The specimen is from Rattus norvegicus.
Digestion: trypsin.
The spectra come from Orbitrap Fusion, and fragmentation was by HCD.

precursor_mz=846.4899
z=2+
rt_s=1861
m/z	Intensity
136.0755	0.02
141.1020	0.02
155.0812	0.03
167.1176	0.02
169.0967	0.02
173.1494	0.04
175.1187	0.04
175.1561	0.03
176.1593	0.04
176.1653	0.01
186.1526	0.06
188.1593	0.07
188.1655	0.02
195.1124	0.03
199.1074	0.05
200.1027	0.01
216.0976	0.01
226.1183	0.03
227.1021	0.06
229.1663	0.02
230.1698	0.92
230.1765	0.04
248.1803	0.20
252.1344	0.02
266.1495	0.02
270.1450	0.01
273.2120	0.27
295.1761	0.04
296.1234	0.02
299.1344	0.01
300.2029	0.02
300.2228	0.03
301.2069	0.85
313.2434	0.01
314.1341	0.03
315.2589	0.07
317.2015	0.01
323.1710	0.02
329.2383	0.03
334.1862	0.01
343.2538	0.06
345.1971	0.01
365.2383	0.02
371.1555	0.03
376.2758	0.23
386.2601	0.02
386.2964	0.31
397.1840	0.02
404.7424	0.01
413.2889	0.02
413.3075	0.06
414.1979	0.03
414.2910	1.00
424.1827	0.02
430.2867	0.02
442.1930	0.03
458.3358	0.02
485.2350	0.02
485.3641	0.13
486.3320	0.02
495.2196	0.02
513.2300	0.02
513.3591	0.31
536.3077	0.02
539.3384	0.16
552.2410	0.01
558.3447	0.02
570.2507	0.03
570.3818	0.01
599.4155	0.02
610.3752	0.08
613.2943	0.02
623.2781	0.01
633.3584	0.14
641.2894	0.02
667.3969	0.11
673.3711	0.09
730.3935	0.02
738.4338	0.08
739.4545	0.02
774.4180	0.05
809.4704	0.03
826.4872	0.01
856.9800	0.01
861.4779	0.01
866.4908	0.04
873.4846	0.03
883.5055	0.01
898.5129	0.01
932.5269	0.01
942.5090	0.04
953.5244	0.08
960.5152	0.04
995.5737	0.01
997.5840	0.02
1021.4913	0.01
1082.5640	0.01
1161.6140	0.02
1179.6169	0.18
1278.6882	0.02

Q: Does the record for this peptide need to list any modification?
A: Yes - a TMT 6/10/11-plex tag on the N-terminus and a TMT 6/10/11-plex tag on K13.

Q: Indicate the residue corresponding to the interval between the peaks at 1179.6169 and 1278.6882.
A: Spacing 99.0713 -> valine (V), residue mass 99.0684.

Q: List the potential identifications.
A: (tmt)-ALVPESGAAGAYK(tmt) 99%

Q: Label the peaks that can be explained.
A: 136.0755 = immonium Y, 199.1074 = internal PE-CO, 200.1027 = internal GAA, 216.0976 = internal SGA, 227.1021 = internal PE, 230.1698 = intact tag, 273.2120 = a1, 296.1234 = internal PES-H2O, 301.2069 = b1, 314.1341 = internal PES, 371.1555 = internal PESG, 376.2758 = y1, 386.2964 = a2, 414.2910 = b2, 442.1930 = internal PESGA, 485.3641 = a3, 513.2300 = internal PESGAA, 513.3591 = b3, 539.3384 = y2, 610.3752 = y3, 667.3969 = y4, 738.4338 = y5, 739.4545 = b5, 809.4704 = y6, 826.4872 = b6, 866.4908 = y7, 883.5055 = b7, 953.5244 = y8, 1082.5640 = y9, 1161.6140 = y10-H2O, 1179.6169 = y10, 1278.6882 = y11

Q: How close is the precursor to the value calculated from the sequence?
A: Since the calculated m/z is 846.4903, the error works out to -0.4 ppm.

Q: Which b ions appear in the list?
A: b1, b2, b3, b5, b6 and b7.

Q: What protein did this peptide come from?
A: DNA repair protein XRCC4 (Xrcc4, A0A8I5Y5Z6), residues 92 to 104.

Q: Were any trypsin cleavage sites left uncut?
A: Zero missed sites.